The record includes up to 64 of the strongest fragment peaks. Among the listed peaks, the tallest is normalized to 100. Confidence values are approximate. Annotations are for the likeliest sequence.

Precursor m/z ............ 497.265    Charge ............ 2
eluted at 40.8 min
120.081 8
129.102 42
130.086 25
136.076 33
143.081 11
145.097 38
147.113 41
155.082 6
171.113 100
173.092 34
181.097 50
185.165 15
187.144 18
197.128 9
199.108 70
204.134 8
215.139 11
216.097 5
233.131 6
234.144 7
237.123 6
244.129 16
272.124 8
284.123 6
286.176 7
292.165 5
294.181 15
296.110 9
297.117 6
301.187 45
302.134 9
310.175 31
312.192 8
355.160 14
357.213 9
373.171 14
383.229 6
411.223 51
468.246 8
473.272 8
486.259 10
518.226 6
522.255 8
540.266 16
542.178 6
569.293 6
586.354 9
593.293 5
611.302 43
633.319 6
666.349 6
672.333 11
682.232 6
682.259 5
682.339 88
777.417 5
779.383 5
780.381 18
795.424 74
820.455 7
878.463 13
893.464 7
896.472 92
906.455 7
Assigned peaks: y1 +K 147.113, y2 +Y 310.175, y3 +T 411.223, y4 +E 540.266, y5 +A 611.302, y6 +A 682.339, y7 +I 795.424, y8 +T 896.472, b2 +PT 199.108, b3 +I 312.192, b4 +A 383.229, y1-H2O 129.102, y1-NH3 130.086, y2-H2O 292.165, y4-H2O 522.255, y5-H2O 593.293, y7-H2O 777.417, y8-H2O 878.463, b2-H2O 181.097, b3-H2O 294.181, b7-H2O 666.349, a2 171.113, internal AA 143.081, internal TI-CO 187.144, internal TI-H2O 197.128, internal TI 215.139, internal AAE 272.124, internal AET-H2O 284.123, internal TIA 286.176, internal AET 302.134, internal TIAA 357.213, internal AAET 373.171, immonium Y 136.076
Best match: PTIAAETYK (99%)
Chemical formula: C45H72N10O15
Theoretical neutral mass: 992.5179 Da
Explained intensity: 72%
Cleavages seen: 8 of 8
Source protein: Uncharacterized protein (Mp_3g06930, A0AAF6AY61)

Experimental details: The sample is from Marchantia polymorpha. Proteolysis was carried out with trypsin. Acquired on Orbitrap Exploris 480 with HCD.